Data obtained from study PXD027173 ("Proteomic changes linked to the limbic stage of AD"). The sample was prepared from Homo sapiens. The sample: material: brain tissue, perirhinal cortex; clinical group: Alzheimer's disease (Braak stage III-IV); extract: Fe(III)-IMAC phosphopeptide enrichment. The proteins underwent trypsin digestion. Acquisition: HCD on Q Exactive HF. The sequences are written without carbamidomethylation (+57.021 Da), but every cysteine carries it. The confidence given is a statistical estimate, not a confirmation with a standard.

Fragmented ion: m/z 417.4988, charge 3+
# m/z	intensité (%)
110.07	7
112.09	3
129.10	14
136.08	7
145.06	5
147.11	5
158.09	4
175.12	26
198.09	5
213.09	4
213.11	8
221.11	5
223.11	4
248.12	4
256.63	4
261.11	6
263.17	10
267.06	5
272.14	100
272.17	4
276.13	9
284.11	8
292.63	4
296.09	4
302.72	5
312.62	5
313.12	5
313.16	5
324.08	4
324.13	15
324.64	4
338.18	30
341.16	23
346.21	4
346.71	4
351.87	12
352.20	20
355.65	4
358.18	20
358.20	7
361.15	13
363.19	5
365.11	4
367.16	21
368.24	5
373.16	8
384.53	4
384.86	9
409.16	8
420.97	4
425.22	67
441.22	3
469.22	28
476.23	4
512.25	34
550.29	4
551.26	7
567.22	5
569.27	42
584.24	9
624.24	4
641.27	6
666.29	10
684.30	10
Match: RDS(+79.97)QDGSSYR (prob. 0.99)
Modifications: phosphorylation on S3
Calculated monoisotopic mass: 1249.4725 Da
Precursor mass error: +1.7 ppm
Intensity explained: 59%
Bonds covered: 7 of 9
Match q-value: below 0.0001
Protein's organism: Homo sapiens
What each peak is: 272.14 is b2; 425.22 is y3; 569.27 is y5; 512.25 is y4; 338.18 is y2; 469.22 is b4-H3PO4; 175.12 is y1; 341.16 is b3-H3PO4; 684.30 is y6; 666.29 is y6-H2O; 584.24 is b5-H3PO4; 276.13 is y5-H2O²⁺; 213.11 is y3²⁺; 551.26 is y5-H2O; 136.08 is imm Y; 641.27 is b6-H3PO4; 145.06 is GS internal; 292.63 is b5-H3PO4²⁺; 158.09 is y1-NH3; 256.63 is y4²⁺; 112.09 is imm R-NH3